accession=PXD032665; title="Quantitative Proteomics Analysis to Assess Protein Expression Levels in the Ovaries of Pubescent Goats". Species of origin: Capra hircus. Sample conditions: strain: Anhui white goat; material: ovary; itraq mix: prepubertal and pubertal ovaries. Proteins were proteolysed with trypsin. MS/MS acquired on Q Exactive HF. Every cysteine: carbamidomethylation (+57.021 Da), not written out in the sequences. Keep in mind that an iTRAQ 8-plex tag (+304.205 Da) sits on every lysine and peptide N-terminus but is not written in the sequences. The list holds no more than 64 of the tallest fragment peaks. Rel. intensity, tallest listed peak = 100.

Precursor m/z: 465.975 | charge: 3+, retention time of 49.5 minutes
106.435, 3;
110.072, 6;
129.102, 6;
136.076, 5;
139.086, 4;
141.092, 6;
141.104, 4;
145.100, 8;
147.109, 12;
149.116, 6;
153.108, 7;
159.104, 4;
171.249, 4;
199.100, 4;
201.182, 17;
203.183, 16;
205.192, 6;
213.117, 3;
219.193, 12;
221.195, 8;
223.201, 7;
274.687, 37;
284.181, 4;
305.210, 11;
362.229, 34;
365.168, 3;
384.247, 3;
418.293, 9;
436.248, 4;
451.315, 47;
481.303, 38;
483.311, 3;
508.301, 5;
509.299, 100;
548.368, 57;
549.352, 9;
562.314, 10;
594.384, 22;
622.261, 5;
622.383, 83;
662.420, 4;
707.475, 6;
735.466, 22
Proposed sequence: GFILLPK, 0.98
Modified residues: only the fixed ones | Chemical formula: C54[13C]14H114N14[15N]2O14 | Calculated mass: 1394.9111 Da | Explained intensity: 69% | Cleavages seen: 6 of 6 | Residues whose order the peaks leave open: none
Ions assigned: 451.315 y1+ +K; 548.368 y2+ +P; 274.687 y2++; 362.229 b1+ +G; 509.299 b2+ +F; 622.383 b3+ +I; 735.466 b4+ +L; 481.303 a2+; 594.384 a3+; 707.475 a4+; 305.210 intact tag